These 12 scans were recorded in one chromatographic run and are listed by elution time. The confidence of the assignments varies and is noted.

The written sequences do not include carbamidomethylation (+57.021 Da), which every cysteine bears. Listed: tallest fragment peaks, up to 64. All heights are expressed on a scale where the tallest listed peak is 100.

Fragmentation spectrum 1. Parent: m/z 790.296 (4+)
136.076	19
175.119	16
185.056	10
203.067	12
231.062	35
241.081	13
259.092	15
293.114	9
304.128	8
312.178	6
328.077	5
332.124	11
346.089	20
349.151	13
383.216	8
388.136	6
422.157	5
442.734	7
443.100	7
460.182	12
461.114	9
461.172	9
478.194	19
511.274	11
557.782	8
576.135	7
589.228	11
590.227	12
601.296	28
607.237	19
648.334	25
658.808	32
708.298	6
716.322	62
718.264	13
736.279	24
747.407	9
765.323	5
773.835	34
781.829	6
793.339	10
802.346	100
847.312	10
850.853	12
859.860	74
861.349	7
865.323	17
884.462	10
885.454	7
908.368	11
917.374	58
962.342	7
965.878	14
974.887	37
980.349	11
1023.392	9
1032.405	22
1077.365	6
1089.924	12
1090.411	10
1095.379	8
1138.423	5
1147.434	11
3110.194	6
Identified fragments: {"175.119": "y1 +R", "312.178": "y2 +H", "383.216": "y3 +A", "511.274": "y4 +Q", "648.334": "y5 +H", "747.407": "y6 +V", "884.462": "y7 +H", "442.734": "y7 2+", "557.782": "y9 2+ +TE", "601.296": "y10 2+ +S", "658.808": "y11 2+ +D", "716.322": "y12 2+ +D", "773.835": "y13 2+ +D", "802.346": "y14 2+ +G", "859.860": "y15 2+ +D", "917.374": "y16 2+ +D", "974.887": "y17 2+ +D", "1032.405": "y18 2+ +D", "1089.924": "y19 2+ +D", "1147.434": "y20 2+ +D", "349.151": "b3 +QGY", "478.194": "b4 +E", "607.237": "b5 +E", "736.279": "b6 +E", "865.323": "b7 +E", "980.349": "b8 +D", "1095.379": "b9 +D", "765.323": "y13-NH3 2+", "793.339": "y14-H2O 2+", "850.853": "y15-H2O 2+", "908.368": "y16-H2O 2+", "965.878": "y17-H2O 2+", "1023.392": "y18-H2O 2+", "1138.423": "y20-H2O 2+", "332.124": "b3-NH3", "460.182": "b4-H2O", "461.172": "b4-NH3", "589.228": "b5-H2O", "718.264": "b6-H2O", "847.312": "b7-H2O", "962.342": "b8-H2O", "1077.365": "b9-H2O", "185.056": "int(DS-H2O)", "203.067": "int(DS)", "231.062": "int(DD)", "241.081": "int(EE-H2O)", "259.092": "int(EE)", "293.114": "int(YE)", "346.089": "int(DDD)", "388.136": "int(EEE)", "422.157": "int(YEE)", "461.114": "int(DDDD)", "136.076": "immonium Y"}
Sequence: QGYEEEEDDDDDDGDDDSTEHVHQAHR
Certainty: 99%
Could also be: none in contention
Molecular formula: C123H172N38O61; Matched intensity: 92%

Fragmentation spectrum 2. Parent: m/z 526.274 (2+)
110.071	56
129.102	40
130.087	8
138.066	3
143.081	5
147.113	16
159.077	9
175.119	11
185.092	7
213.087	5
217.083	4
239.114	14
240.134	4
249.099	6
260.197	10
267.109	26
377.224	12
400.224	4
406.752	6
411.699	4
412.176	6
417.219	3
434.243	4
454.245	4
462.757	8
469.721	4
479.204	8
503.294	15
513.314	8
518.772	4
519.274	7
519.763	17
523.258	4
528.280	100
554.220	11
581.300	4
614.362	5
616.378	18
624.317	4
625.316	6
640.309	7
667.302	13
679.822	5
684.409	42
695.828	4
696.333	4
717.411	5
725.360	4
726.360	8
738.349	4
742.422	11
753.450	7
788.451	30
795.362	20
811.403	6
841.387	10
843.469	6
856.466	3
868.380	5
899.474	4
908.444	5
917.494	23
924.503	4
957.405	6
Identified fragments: none made
Sequence: no confident match

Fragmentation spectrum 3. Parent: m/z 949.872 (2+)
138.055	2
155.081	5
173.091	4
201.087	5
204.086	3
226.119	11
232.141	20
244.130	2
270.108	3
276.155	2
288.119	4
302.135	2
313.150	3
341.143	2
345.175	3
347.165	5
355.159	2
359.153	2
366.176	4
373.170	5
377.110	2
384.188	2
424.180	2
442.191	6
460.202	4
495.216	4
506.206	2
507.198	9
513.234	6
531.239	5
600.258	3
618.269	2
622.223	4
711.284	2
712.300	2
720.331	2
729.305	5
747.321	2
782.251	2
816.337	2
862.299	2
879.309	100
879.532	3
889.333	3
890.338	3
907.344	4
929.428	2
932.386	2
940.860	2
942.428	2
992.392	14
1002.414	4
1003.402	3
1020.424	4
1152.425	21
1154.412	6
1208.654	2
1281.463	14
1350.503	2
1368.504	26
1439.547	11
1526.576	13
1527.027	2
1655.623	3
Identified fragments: none made
Sequence: no reliable match

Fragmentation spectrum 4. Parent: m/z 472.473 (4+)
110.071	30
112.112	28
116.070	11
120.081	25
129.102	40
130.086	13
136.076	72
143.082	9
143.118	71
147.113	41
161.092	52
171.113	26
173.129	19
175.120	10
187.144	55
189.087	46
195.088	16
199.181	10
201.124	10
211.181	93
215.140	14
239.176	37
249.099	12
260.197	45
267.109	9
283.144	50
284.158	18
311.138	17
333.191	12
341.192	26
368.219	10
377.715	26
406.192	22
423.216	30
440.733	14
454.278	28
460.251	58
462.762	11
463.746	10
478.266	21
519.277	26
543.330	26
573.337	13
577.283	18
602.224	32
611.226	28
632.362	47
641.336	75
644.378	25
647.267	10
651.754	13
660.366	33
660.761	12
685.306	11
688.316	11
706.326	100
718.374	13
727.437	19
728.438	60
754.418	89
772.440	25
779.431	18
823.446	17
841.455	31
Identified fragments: {"147.113": "y1 +K", "341.192": "y3 +GH", "454.278": "y4 +L", "267.109": "b2 +EH", "611.226": "b9 2+", "660.761": "b10 2+ +V", "129.102": "y1-H2O", "130.086": "y1-NH3", "249.099": "b2-H2O", "602.224": "b9-H2O 2+", "651.754": "b10-H2O 2+", "110.071": "immonium H", "120.081": "immonium F", "136.076": "immonium Y"}
Sequence: EHCYSFHMEVLLGHK
Certainty: 90%
Could also be: none in contention
Molecular formula: C84H123N23O23S2; Matched intensity: 20%
Likely co-fragmented peptide: KVPCVGLSIGVER, 3+, precursor 471.94. Ions: y1 175.120, y4 460.251, y5 573.337, y6 660.366, b8 841.455

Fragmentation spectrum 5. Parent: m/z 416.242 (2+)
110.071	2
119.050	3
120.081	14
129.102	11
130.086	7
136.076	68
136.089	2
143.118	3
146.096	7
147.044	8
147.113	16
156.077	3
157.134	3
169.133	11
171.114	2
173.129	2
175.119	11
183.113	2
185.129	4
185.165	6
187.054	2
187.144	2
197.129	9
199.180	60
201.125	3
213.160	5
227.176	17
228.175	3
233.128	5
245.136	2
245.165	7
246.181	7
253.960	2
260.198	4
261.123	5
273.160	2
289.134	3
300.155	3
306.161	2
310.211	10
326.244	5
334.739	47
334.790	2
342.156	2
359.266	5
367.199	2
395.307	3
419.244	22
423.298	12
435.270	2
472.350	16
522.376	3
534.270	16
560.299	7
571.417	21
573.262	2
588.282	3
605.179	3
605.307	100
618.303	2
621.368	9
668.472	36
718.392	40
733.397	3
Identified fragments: {"175.119": "y1 +R", "306.161": "y2 +M", "419.244": "y3 +L", "534.270": "y4 +D", "605.307": "y5 +A", "718.392": "y6 +L", "227.176": "b2 +LL", "289.134": "y2-NH3", "588.282": "y5-NH3", "199.180": "a2", "300.155": "int(LAD)"}
Sequence: LLADLMR
Certainty: 98%
Could also be: none in contention
Molecular formula: C36H66N10O10S; Matched intensity: 40%

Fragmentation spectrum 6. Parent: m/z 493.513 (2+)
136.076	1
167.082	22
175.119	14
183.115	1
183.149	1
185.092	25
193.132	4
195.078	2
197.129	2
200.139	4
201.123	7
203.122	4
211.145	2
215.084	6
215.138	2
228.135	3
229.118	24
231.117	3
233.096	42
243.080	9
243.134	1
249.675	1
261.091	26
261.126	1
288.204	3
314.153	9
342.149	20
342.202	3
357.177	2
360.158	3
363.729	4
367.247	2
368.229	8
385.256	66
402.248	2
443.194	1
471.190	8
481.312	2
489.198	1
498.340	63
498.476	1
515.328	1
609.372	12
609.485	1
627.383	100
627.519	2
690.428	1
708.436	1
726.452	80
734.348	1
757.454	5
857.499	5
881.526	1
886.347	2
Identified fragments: none made
Sequence: unknown

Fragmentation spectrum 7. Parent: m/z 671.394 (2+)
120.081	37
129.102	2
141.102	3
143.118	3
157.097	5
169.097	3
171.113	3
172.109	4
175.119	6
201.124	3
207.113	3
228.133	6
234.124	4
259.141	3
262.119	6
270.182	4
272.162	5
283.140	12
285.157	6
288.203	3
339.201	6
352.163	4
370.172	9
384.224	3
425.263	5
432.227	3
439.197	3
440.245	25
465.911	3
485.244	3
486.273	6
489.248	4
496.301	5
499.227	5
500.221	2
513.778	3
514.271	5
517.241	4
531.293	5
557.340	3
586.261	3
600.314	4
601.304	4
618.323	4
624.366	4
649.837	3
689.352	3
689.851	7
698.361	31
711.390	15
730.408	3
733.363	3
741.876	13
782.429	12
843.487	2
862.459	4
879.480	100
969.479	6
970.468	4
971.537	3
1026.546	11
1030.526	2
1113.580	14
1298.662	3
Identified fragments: {"730.408": "y7", "843.487": "y8 +L", "971.537": "y9 +Q", "486.273": "y9 2+", "201.124": "b2 +SL", "272.162": "b3 +A", "129.102": "y1-H2O"}
Sequence: SLAVQLADGQVLK
Certainty: 25%
Could also be: none in contention
Likely co-fragmented peptide: VGLNFSPGQSFPASQAHLR, 3+, precursor 671.68. Ions: b2 157.097, y1 175.119, b3 270.182, y2 288.203, b4 384.224, y3 425.263, b5 531.293, b6 618.323, y6 711.390, y8 879.480, y9 1026.546, y10 1113.580, y12 1298.662

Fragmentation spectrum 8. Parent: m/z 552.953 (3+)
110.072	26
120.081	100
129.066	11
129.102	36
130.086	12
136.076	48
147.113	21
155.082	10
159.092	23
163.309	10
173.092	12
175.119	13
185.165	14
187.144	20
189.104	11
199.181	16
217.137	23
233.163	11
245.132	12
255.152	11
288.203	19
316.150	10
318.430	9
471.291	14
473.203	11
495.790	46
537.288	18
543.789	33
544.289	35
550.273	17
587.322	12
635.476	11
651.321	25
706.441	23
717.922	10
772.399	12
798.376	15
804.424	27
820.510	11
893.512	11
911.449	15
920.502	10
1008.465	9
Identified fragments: none made
Sequence: no peptide assigned

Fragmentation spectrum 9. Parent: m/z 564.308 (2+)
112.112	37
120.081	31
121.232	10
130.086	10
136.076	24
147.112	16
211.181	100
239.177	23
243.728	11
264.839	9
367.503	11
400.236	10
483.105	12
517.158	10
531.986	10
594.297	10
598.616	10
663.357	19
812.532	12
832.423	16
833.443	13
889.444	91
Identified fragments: {"147.112": "y1 +K", "663.357": "b5", "130.086": "y1-NH3", "120.081": "immonium F", "136.076": "immonium Y"}
Sequence: YIMVRGFNK
Certainty: 40%
Could also be: none in contention

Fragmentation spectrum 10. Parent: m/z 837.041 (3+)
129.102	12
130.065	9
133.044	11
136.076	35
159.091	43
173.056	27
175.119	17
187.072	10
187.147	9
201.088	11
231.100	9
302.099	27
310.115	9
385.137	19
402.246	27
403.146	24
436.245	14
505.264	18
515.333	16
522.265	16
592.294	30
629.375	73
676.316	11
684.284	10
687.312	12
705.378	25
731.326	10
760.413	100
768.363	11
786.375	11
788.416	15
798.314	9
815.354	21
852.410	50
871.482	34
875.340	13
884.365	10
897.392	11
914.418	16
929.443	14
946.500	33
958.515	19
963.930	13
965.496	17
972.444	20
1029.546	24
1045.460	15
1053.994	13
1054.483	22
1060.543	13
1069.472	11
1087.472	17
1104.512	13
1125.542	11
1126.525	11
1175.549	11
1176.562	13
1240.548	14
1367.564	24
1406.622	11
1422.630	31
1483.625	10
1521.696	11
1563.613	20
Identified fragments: none made
Sequence: no peptide assigned

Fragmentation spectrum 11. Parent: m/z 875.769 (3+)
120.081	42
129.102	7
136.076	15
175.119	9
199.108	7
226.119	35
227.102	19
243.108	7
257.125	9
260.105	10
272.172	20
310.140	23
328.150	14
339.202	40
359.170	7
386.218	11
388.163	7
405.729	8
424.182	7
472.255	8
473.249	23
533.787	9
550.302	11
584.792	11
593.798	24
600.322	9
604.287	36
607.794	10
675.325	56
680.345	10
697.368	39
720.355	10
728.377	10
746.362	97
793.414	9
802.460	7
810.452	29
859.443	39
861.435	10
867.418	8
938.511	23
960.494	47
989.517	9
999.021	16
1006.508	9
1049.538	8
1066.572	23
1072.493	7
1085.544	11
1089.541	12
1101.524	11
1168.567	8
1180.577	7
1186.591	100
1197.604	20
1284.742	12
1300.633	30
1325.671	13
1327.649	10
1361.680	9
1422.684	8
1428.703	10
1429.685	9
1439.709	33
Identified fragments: none made
Sequence: no peptide assigned

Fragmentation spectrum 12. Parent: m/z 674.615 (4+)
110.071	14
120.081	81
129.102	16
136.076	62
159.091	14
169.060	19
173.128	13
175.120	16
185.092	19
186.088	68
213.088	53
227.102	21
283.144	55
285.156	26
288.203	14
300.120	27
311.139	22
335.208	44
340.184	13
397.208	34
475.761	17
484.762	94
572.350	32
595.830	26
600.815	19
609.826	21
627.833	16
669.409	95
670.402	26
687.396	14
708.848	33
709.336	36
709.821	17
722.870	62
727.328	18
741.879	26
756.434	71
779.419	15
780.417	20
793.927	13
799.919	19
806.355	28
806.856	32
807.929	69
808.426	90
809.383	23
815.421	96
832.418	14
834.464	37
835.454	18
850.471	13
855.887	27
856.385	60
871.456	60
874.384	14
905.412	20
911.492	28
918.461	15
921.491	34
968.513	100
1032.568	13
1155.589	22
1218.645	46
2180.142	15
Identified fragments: {"175.120": "y1 +R", "288.203": "y2 +L", "572.350": "y5 +GNL", "669.409": "y6 +P", "335.208": "y6 2+", "756.434": "y7 +S", "871.456": "y8 +D", "968.513": "y9 +P", "484.762": "y9 2+", "687.396": "b6", "834.464": "b7 +F", "1032.568": "b9 +PT", "1218.645": "b10 +W", "609.826": "b10 2+", "722.870": "b12 2+ +PE", "779.419": "b13 2+ +L", "807.929": "b14 2+ +G", "475.761": "y9-H2O 2+", "600.815": "b10-H2O 2+", "173.128": "a2", "185.092": "int(SP)", "213.088": "int(PD)", "227.102": "int(PE)", "285.156": "int(GNL)", "300.120": "int(PDS)", "397.208": "int(PELG)", "110.071": "immonium H", "120.081": "immonium F", "159.091": "immonium W", "808.426": "b14 2+ isotope"}
Sequence: SLVHLHFPTWPELGLPDSPGNLLR
Certainty: 99%
Could also be: none in contention
Molecular formula: C126H191N33O33; Matched intensity: 56%

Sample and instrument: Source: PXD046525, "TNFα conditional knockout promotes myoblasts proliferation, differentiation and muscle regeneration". Sample source (organism): Mus musculus. Recorded for this sample: material: primary myoblasts; genotype: floxed control (Tnf flox); time: 2 days differentiation; extract: cytoplasmic protein fraction. Cleaved with trypsin. Instrument: Orbitrap Exploris 480; fragmentation: HCD.